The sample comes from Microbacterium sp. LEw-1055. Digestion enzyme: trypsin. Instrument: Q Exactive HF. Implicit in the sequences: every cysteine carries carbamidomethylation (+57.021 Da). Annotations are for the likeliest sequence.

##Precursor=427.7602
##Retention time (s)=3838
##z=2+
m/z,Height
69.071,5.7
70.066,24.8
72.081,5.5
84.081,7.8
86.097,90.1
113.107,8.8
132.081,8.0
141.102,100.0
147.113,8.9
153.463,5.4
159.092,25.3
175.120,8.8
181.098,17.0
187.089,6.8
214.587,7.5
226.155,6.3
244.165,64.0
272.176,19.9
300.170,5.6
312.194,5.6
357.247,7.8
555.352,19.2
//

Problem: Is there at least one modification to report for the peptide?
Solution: No, there is none to report.

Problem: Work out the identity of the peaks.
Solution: [(147.113, "y1"), (244.165, "y2"), (357.247, "y3"), (555.352, "y5"), (300.170, "b2"), (226.155, "y2-H2O"), (272.176, "a2"), (312.194, "int(PTL)"), (70.066, "immonium P"), (84.081, "immonium K-NH3"), (86.097, "immonium L/I"), (159.092, "immonium W")]

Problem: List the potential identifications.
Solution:
- IWPTLPK | 99%

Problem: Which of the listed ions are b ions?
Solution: b2.

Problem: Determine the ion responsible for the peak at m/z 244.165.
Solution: The peak at m/z 244.165 belongs to y2, i.e. the last 2 residues (PK), charge 1+.